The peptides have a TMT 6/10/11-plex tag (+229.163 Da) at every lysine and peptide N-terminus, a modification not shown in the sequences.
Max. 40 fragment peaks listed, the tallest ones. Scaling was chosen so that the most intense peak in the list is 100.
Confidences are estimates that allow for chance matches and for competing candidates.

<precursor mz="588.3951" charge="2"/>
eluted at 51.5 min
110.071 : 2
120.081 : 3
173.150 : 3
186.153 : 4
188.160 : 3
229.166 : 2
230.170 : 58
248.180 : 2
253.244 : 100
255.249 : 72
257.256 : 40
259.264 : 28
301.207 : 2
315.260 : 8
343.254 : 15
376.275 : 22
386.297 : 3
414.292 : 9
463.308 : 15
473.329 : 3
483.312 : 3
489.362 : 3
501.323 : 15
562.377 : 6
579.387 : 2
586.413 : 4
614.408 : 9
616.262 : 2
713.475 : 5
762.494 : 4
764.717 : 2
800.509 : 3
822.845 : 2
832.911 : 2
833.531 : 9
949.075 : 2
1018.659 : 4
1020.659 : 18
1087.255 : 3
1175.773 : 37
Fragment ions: intact tag = 230.170; a1 = 315.260; b1 = 343.254; y1 = 376.275; a2 = 386.297; b2 = 414.292; y2 = 463.308; a3 = 473.329; b3-H2O = 483.312; b3 = 501.323; y3 = 562.377; prec-H2O²⁺ = 579.387; a4 = 586.413; b4 = 614.408; b5 = 713.475; y5 = 762.494; b6 = 800.509; y6 = 833.531; prec = 1175.773
Call: LASIVSK (99%)
Mods: only the fixed ones
Formula: C48[13C]8H100N10[15N]2O14
Calculated mass: 1174.7691 Da
Mass error: +5.6 ppm
Explained intensity: 43%
Backbone bonds with an ion: 6 of 6
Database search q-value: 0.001
Organism: Pisum sativum
Neutral mass: 1174.776 Da
Order taken from the database: none

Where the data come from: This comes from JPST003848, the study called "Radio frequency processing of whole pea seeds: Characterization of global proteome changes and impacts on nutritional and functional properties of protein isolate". Taxonomy: Lathyrus oleraceus subsp. oleraceus. Sample details: material: seed protein isolate. Digestion of the proteins employed trypsin. Instrument = Q Exactive.